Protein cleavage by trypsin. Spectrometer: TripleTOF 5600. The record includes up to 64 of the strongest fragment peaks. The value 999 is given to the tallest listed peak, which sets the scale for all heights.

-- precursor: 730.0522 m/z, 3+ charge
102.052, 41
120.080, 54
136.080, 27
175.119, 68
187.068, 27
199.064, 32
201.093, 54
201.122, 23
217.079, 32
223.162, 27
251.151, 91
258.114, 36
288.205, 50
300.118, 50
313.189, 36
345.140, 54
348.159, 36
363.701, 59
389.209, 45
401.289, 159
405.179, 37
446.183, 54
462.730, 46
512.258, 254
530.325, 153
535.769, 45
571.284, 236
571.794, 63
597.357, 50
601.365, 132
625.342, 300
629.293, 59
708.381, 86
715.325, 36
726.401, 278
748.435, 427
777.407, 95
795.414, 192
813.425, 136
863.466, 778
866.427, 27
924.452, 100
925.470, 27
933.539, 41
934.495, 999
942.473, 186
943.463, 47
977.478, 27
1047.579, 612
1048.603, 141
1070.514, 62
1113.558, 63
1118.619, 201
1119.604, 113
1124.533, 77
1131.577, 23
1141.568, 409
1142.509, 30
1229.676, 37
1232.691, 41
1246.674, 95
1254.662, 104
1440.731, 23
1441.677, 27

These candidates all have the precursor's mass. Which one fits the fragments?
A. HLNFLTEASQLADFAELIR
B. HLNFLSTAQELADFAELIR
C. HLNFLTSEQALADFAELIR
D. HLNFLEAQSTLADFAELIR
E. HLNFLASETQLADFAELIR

Answer: C
b and y ions matched to peaks: 18 for A, 17 for B, 24 for C, 16 for D and 16 for E.

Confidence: 99%
Fragment annotation: 175.119 = y1 +R; 288.205 = y2 +I; 401.289 = y3 +L; 530.325 = y4 +E; 601.365 = y5 +A; 748.435 = y6 +F; 863.466 = y7 +D; 934.495 = y8 +A; 1047.579 = y9 +L; 1118.619 = y10 +A; 1246.674 = y11 +Q; 251.151 = b2 +HL; 512.258 = b4 +NF; 625.342 = b5 +L; 726.401 = b6 +T; 363.701 = b6^2+; 813.425 = b7 +S; 942.473 = b8 +E; 1070.514 = b9 +Q; 535.769 = b9^2+; 1141.568 = b10 +A; 571.284 = b10^2+; 1254.662 = b11 +L; 1440.731 = b13 +AD; 1229.676 = y11-NH3; 708.381 = b6-H2O; 795.414 = b7-H2O; 924.452 = b8-H2O; 462.730 = b8-H2O^2+; 1124.533 = b10-NH3; 313.189 = QAL internal; 345.140 = SEQ internal; 405.179 = ADFA internal; 120.080 = F immonium